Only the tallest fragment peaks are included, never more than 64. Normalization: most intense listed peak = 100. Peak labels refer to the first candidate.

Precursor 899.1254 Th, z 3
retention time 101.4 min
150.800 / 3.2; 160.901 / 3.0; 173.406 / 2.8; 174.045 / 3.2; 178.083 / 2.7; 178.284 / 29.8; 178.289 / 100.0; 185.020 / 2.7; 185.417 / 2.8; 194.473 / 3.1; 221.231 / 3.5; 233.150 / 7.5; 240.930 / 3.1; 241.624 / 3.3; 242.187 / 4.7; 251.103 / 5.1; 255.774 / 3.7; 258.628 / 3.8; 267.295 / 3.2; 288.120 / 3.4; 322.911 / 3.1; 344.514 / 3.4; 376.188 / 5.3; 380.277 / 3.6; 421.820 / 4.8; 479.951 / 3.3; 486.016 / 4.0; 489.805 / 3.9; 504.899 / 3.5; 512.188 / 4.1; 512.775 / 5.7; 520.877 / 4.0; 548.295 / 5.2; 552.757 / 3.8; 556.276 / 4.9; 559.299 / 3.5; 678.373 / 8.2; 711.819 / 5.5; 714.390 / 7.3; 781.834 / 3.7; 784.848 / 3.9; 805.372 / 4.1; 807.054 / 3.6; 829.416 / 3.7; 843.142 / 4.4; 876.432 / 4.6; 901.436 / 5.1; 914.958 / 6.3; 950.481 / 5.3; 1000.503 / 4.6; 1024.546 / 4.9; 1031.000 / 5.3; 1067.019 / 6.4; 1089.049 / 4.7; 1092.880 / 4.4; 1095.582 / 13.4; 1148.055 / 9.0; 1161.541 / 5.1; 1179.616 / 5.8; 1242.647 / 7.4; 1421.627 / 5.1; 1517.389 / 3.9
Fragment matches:
233.150 y2 +TL
556.276 b6
1024.546 b11
1095.582 b12 +A
1242.647 b13 +F
Top candidate: LGGAQEIANAVAFLASDEAAYITGETL
Chance of being right: 60%
Precursor neutral mass: 2694.354 Da

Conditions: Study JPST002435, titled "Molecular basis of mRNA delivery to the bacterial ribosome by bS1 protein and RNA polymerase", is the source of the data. Sample origin: Escherichia coli. The proteins were cleaved with trypsin. The mass spectrometer used was Orbitrap Fusion Lumos, with HCD as the fragmentation method.